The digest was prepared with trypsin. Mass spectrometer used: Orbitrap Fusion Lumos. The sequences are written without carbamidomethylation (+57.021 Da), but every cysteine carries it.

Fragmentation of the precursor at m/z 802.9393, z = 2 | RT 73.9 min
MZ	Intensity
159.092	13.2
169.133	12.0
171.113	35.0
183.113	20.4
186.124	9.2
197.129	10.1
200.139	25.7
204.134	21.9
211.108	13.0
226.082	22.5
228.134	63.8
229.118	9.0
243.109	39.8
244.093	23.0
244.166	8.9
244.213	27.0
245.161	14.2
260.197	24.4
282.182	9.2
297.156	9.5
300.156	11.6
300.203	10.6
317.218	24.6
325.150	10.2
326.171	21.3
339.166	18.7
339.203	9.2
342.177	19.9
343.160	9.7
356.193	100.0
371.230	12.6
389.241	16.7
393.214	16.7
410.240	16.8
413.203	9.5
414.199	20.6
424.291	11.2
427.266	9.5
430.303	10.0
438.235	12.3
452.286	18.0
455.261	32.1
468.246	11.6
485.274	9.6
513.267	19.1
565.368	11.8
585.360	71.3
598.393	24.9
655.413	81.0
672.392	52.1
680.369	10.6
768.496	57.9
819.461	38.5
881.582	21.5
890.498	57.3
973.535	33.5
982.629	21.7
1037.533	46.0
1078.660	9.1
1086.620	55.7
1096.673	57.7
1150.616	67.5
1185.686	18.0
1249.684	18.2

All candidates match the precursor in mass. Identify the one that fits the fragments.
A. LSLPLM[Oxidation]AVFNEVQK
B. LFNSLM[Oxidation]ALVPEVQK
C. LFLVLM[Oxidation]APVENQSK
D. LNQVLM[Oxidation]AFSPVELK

Choose D, LNQVLM[Oxidation]AFSPVELK. b and y ions matched to peaks: 0 for A, 0 for B, 0 for C and 12 for D.

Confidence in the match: 0.99
Peak identities:
356.193	b3
585.360	y5
1150.616	y10
228.134	b2
890.498	y8
1086.620	y10-CH4SO
672.392	y6
1037.533	y9
243.109	int NQ
819.461	y7
973.535	y9-CH4SO
455.261	b4
200.139	a2
260.197	y2
326.171	int PVE
342.177	int NQV
339.166	b3-NH3
1249.684	y11
1185.686	y11-CH4SO
389.241	y3
211.108	b2-NH3
371.230	y3-H2O
438.235	b4-NH3
169.133	int PV-CO
680.369	y12-H2O++
197.129	int PV
427.266	a4
413.203	int SPVE
229.118	int VE